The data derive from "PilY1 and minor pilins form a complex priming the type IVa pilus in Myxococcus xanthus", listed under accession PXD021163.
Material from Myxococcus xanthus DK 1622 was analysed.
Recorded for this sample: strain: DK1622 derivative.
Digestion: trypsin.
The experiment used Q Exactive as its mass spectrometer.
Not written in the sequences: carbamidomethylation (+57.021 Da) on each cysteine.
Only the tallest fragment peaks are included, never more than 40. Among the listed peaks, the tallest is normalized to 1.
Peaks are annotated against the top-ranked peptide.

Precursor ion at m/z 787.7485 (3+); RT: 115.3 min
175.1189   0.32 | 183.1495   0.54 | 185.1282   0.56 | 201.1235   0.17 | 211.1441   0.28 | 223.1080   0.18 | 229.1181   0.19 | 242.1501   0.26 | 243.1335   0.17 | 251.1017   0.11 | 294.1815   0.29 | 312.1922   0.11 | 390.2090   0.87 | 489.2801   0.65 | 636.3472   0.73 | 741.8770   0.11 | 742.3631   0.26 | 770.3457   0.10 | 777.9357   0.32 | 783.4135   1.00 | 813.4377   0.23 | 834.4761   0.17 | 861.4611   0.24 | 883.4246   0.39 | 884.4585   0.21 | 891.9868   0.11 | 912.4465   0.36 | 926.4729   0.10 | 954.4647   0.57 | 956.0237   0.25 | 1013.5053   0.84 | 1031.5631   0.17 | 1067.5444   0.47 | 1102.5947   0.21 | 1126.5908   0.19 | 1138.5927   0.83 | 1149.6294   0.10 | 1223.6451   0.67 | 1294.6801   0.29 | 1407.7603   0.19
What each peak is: 175.12 [y1 +R], 390.21 [y4 +GGT], 489.28 [y5 +V], 636.35 [y6 +F], 783.41 [y7 +F], 912.45 [y8 +E], 1013.51 [y9 +T], 1126.59 [y10 +L], 1223.65 [y11 +P], 1294.68 [y12 +A], 1407.76 [y13 +L], 185.13 [b2 +AL], 242.15 [b3 +G], 883.42 [b8], 954.46 [b9 +A], 1067.54 [b10 +L], 1138.59 [b11 +A], 926.47 [a9], 183.15 [int. PL-CO], 201.12 [int. EV-CO], 211.14 [int. PL], 229.12 [int. EV], 294.18 [int. PLT-H2O], 312.19 [int. PLT]
Candidates, best first:
1) ALGFEEVHALAPLTEFFVGGTR [99%]
PTMs: none
Chemical formula: C110H165N27O31
Cleavages seen: 14 of 21
Protein match: Conserved domain protein (MXAN_1287, Q1DCS9)
Organism: Myxococcus xanthus
Observed mass: 2360.224 Da
Order taken from the database: A1-L2, F4-H8, G19-T21